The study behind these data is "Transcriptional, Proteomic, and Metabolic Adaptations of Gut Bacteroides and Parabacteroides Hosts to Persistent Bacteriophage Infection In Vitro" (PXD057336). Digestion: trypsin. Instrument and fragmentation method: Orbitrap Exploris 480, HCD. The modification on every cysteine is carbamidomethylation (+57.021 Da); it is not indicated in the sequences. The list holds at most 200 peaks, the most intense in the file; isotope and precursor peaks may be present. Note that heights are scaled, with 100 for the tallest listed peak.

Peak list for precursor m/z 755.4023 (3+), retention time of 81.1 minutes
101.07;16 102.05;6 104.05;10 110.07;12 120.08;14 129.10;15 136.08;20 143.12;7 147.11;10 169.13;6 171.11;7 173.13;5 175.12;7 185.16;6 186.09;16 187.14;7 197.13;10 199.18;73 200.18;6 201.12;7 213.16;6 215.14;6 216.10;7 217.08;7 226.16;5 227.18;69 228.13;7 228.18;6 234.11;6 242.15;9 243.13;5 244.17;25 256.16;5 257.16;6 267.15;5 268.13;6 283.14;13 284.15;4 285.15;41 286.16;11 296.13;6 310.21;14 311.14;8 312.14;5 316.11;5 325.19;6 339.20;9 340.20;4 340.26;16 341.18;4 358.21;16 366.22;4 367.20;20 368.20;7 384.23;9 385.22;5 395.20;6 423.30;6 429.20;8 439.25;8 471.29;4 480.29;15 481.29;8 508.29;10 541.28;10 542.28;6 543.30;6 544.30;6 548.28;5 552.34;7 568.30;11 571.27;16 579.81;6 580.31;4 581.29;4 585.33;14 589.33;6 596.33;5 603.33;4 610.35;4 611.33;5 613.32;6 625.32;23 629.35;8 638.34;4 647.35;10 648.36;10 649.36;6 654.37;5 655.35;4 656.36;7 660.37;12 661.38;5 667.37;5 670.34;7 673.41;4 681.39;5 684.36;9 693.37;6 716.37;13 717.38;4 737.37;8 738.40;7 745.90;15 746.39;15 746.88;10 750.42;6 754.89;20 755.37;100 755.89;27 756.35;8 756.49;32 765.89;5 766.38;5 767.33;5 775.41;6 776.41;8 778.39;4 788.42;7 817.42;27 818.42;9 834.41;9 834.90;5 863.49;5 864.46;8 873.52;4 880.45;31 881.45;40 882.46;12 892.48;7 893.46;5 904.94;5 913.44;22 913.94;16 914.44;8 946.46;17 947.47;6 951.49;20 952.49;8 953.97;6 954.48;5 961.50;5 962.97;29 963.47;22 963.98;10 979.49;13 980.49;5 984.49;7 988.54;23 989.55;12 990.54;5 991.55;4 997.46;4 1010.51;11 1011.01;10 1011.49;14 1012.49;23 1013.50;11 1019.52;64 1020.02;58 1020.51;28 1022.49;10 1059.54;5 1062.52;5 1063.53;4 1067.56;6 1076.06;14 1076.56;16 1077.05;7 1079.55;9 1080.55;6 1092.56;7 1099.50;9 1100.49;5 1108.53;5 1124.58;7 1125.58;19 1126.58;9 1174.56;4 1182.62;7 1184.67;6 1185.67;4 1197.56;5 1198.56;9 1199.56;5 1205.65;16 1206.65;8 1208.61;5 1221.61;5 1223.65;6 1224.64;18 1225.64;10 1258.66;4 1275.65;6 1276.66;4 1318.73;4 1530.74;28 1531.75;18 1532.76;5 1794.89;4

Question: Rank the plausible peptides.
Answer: {"ILLVGTHPSATDLETMNINPK": 0.99}

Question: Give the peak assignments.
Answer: 199.18 is a2 | 227.18 is b2 | 1019.52 is y19++ | 1020.02 is y19++ isotope | 962.97 is y18++ | 1530.74 is y14 | 1020.51 is y19++ 2nd isotope | 817.42 is y7 | 244.17 is y2 | 963.47 is y18++ isotope | 913.44 is y17++ | 1531.75 is y14 isotope | 946.46 is y8 | 340.26 is b3 | 913.94 is y17++ isotope | 1076.56 is y20++ isotope | 1205.65 is b12 | 358.21 is y3 | 129.10 is y1-H2O | 585.33 is y5 | 1076.06 is y20++ | 716.37 is y6 | 110.07 is imm(H) | 1010.51 is y19-H2O++ | 1011.01 is y19-H2O++ isotope | 147.11 is y1 | 963.98 is y18++ 2nd isotope | 104.05 is imm(M) | 818.42 is y7 isotope | 834.41 is y15++ | 914.44 is y17++ 2nd isotope | 1206.65 is b12 isotope | 1077.05 is y20++ 2nd isotope | 102.05 is imm(E) | 947.47 is y8 isotope | 200.18 is a2 isotope | 395.20 is VGTH internal | 228.18 is b2 isotope | 325.19 is INP internal | 953.97 is y18-H2O++ | 296.13 is GTH internal | 954.48 is y18-H2O++ isotope | 1059.54 is y9 | 834.90 is y15++ isotope | 1532.76 is y14 2nd isotope | 226.16 is y2-H2O | 1318.73 is b13 | 341.18 is y3-NH3 | 717.38 is y6 isotope | 603.33 is b12++ | 471.29 is y4
Looks chimeric with: QGVVLMPELHAVQS, charge 2, m/z 754.40; its peaks: 186.09 is b2 | 234.11 is y2 | 285.15 is b3 | 384.23 is b4 | 880.45 is y8 | 1011.49 is y9 | 1124.58 is y10